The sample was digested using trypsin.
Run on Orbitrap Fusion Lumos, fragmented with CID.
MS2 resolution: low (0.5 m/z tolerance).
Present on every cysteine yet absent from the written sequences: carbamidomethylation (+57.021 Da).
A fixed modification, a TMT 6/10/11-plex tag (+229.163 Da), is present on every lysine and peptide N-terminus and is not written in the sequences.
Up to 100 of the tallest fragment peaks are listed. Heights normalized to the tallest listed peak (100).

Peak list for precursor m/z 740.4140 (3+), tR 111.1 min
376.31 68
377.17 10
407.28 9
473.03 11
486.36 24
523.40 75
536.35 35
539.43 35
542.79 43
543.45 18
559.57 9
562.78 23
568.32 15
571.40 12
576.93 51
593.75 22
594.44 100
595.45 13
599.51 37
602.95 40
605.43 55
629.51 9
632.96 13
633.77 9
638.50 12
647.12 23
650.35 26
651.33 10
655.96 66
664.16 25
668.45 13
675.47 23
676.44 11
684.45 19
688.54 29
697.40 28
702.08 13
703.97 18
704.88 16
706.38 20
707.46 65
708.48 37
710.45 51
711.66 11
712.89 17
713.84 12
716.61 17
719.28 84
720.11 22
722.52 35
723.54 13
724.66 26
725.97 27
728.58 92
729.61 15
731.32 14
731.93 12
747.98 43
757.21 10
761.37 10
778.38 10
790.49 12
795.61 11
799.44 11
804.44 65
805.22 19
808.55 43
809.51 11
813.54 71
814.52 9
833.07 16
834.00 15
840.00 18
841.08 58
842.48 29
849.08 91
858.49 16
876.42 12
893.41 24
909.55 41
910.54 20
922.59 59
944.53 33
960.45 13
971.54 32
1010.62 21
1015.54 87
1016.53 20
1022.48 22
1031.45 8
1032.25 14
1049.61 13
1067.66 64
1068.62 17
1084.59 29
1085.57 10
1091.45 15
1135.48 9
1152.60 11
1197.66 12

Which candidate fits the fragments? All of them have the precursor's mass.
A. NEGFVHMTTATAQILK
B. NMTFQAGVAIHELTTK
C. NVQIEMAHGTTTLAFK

Candidate C, NVQIEMAHGTTTLAFK.

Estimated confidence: 0.99
Peak assignments: 376.31 -> y1, 377.17 -> y1 isotope, 523.40 -> y2, 571.40 -> b3, 576.93 -> b8^2+, 594.44 -> y3, 595.45 -> y3 isotope, 602.95 -> y9^2+, 605.43 -> b9^2+, 638.50 -> y10^2+, 655.96 -> b10^2+, 684.45 -> b4, 703.97 -> y11^2+, 706.38 -> b11^2+, 707.46 -> y4, 708.48 -> y4 isotope, 757.21 -> b12^2+, 790.49 -> y5-18, 808.55 -> y5, 809.51 -> y5 isotope, 813.54 -> b5 or b13^2+, 849.08 -> b14^2+, 909.55 -> y6, 910.54 -> y6 isotope, 922.59 -> b15^2+, 944.53 -> b6, 1010.62 -> y7, 1015.54 -> b7, 1016.53 -> b7 isotope, 1067.66 -> y8, 1068.62 -> y8 isotope, 1152.60 -> b8